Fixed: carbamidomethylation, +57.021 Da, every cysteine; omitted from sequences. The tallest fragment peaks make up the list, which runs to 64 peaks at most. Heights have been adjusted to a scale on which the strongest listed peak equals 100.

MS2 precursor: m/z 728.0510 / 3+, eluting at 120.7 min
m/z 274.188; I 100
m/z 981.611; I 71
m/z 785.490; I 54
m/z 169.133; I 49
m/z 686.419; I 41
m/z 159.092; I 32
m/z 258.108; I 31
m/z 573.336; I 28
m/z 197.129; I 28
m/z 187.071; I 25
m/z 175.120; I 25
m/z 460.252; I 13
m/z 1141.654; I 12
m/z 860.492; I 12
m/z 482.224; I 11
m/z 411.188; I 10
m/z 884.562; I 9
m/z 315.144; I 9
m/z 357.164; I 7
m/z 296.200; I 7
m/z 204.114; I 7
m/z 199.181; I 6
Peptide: AGLDQEIWQCPVVLLADVR - 99%
Mods: only the fixed ones
Chemical formula: C97H156N26O29S
Calculated monoisotopic mass: 2181.1252 Da
Error: +2.7 ppm
Cleavages seen: 9 of 18
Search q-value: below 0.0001
Observed mass: 2181.131 Da
Marked peaks:
274.188 → y2
981.611 → y9
785.490 → y7
169.133 → int(PV-CO)
686.419 → y6
159.092 → imm W
258.108 → int(QE)
573.336 → y5
197.129 → int(PV)
187.071 → int(AD)
175.120 → y1
460.252 → y4
1141.654 → y10
884.562 → y8
315.144 → int(WQ)
296.200 → int(PVV)

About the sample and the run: The specimen is from Microbacterium sp. Recorded for this sample: strain: HG3. Enzyme: trypsin. Data were collected on Q Exactive HF.